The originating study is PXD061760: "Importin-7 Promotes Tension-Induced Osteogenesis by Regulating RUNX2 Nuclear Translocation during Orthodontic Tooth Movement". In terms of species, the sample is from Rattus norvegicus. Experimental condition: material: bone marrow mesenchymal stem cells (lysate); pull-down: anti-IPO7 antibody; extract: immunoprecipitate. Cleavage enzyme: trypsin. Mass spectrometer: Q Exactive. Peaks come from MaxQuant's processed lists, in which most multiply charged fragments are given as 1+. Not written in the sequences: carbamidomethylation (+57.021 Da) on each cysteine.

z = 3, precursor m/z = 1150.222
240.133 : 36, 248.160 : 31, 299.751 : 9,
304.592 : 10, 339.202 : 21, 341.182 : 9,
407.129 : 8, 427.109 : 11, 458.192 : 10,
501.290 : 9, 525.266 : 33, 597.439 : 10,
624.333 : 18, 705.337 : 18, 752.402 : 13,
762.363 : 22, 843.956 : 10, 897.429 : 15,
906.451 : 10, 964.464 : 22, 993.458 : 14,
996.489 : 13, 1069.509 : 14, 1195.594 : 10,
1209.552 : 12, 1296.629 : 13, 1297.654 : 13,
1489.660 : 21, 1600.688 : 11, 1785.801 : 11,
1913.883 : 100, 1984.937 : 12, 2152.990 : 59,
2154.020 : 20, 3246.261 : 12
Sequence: DEKPLQADVQATPAAPTVQSGHQDTTGPGSTDTK
Probability correct: 0.90
Theoretical neutral mass: 3447.6390 Da
Intensity explained: 65%
Bonds covered: 10 of 33
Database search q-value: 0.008
Order taken from the database: D1-D8, Q10-A11, P13-A14, P16-D24, P28-D32, T33-K34
Fragment assignments: [(248.160, "y2"), (705.337, "y7"), (762.363, "y8"), (964.464, "y10"), (1913.883, "y19"), (1984.937, "y20"), (2152.990, "y22"), (897.429, "b8"), (996.489, "b9"), (1195.594, "b11"), (1296.629, "b12"), (240.133, "internal-PAA"), (339.202, "internal-PLQ"), (341.182, "internal-ATPA"), (525.266, "internal-PLQAD"), (624.333, "internal-PLQADV")]